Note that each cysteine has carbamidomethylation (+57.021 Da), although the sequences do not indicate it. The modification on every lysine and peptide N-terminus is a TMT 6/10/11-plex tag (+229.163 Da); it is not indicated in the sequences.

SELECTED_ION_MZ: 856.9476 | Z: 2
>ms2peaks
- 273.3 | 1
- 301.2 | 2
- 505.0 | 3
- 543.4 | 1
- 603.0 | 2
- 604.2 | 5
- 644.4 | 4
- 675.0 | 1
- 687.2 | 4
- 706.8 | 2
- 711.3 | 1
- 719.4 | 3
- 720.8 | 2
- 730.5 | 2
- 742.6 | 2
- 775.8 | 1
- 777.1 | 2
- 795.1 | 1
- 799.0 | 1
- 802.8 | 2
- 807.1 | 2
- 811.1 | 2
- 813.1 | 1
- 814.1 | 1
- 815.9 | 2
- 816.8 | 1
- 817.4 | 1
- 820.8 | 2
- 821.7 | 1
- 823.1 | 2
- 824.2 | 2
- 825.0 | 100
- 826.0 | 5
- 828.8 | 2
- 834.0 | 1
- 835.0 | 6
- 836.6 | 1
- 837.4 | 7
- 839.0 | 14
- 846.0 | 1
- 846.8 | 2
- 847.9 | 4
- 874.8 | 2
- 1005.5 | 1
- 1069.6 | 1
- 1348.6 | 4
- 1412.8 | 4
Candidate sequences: unassigned

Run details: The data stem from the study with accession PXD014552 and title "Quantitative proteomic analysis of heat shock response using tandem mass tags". The sample is from Saccharomyces cerevisiae. Reduction (TCEP), alkylation (iodoacetamide), chloroform-methanol cleanup, trypsin digestion, Sep-Pak desalting, TMT 2-plex labelling, basic-pH C18 fractionation into super-fractions, nano-LC C18 on Orbitrap Fusion/Lumos with CID MS2 ion trap and SPS-HCD MS3 (multinotch). Recorded for this sample: run type: fraction series; method: TMT 2-plex, multinotch SPS-MS3, Orbitrap Fusion; fraction: super-fraction 12. Fragment m/z values are accurate only to about 0.5.